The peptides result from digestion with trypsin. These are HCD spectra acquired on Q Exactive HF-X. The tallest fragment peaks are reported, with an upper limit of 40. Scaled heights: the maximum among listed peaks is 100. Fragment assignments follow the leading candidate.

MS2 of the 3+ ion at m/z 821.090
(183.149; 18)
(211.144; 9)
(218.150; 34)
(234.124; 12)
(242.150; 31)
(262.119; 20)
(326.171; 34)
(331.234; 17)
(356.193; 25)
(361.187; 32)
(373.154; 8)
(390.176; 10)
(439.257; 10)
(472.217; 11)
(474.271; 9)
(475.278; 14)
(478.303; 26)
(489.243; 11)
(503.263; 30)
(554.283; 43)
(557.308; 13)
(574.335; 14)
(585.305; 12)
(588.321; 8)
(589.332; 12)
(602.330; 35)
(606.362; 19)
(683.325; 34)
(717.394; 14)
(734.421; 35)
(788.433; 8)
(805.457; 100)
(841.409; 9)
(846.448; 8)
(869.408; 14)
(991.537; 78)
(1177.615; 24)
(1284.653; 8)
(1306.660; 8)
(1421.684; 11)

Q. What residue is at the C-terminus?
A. Lysine (K).

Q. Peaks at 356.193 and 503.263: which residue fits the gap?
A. Delta = 147.070; match: phenylalanine (F) (residue mass 147.068).

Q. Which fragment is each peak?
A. [(183.149, "int. PI-CO"), (211.144, "int. PI"), (218.150, "y2"), (234.124, "int. NF-CO"), (242.150, "b2"), (262.119, "int. NF"), (326.171, "int. PID"), (331.234, "y3"), (356.193, "b3"), (361.187, "int. NFV"), (390.176, "int. QNF"), (439.257, "int. PIDL"), (478.303, "y4"), (489.243, "int. QNFV"), (503.263, "b4"), (554.283, "int. PIDLD"), (574.335, "a5"), (585.305, "b5-NH3"), (589.332, "y5-NH3"), (602.330, "b5"), (606.362, "y5"), (683.325, "int. PIDLDE"), (717.394, "y6-NH3"), (734.421, "y6"), (788.433, "y7-NH3"), (805.457, "y7"), (991.537, "y8"), (1177.615, "y9"), (1284.653, "b11"), (1306.660, "y10"), (1421.684, "y11")]

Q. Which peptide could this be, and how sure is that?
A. LQNFVPIDLDEWWAQQFLAK
Est. probability: 99%
Alternative assignments: none in contention

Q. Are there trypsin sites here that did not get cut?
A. None were missed.

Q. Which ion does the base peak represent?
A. You are looking at y7 at m/z 805.457, which corresponds to the last 7 residues (AQQFLAK), charge 1+.

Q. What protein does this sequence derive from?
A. MAPK regulated corepressor interacting protein 2 (Mcrip2, Q9CQB2), residues 136 to 155.